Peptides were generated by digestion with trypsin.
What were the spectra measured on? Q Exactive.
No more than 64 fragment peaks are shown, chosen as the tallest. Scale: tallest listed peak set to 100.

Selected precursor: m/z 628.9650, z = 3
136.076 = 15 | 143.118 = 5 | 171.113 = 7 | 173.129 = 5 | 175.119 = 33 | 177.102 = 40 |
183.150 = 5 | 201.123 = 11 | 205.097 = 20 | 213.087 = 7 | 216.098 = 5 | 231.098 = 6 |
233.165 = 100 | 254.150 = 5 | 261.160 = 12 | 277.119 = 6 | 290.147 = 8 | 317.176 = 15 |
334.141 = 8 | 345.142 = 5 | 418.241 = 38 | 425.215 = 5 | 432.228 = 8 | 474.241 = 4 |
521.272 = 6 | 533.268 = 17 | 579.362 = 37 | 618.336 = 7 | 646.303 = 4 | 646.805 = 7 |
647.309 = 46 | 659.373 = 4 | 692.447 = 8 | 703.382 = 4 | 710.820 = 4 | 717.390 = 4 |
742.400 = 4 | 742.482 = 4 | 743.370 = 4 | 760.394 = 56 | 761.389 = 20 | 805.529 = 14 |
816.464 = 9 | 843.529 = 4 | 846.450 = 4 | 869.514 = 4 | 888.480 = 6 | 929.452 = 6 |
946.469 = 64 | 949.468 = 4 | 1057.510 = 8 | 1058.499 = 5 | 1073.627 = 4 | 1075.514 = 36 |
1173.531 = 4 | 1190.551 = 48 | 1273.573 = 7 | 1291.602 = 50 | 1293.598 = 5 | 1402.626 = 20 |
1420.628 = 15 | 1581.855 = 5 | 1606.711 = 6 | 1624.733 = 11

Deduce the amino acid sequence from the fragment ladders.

The uncharged mass of the precursor at m/z 628.9650 (3+) is 1883.873 Da.

Reading from the C-terminal end, the y series starts at water plus a proton (19.018):
y1 175.119: +156.101 = R
y2 290.147: +115.028 = D
y3 418.241: +128.094 = K
y4 533.268: +115.027 = D
y5 647.309: +114.041 = N
y6 760.394: +113.085 = L/I
y7 946.469: +186.075 = W
y8 1075.514: +129.045 = E
y9 1190.551: +115.037 = a mass that would fit D
y10 1291.602: +101.051 = T
y11 1420.628: +129.026 = E
y13 1624.733: +204.105 = a gap that could be F + G
The last y ion falls 260.15 short of MH+, which corresponds to a gap that could be F + L/I

Sequence with mass gaps: [260.15][204.105]ET[115.037]EWLNDKDR. Mass does not tell L from I, so L stands for either.

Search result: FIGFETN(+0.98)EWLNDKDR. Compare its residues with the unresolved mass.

260.15: FI, 260.152 by calculation
204.105: GF, 204.090 by calculation
115.037: N(+0.98), 115.027 by calculation
Total: 1883.869 Da calculated, 1883.873 Da from the precursor.

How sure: near certain
Peak identities: 143.118 [internal IG-CO], 171.113 [internal IG], 175.119 [y1], 177.102 [internal GF-CO], 205.097 [internal GF], 213.087 [internal ET-H2O], 231.098 [internal ET], 233.165 [a2], 261.160 [b2], 277.119 [internal FE], 290.147 [y2], 334.141 [internal GFE], 418.241 [y3], 533.268 [y4], 646.303 [y10(2+)], 647.309 [y5], 710.820 [y11(2+)], 743.370 [y6-NH3], 760.394 [y6], 929.452 [y7-NH3], 946.469 [y7], 1057.510 [y8-H2O], 1058.499 [y8-NH3], 1075.514 [y8], 1173.531 [y9-NH3], 1190.551 [y9], 1273.573 [y10-H2O], 1291.602 [y10], 1402.626 [y11-H2O], 1420.628 [y11], 1606.711 [y13-H2O], 1624.733 [y13]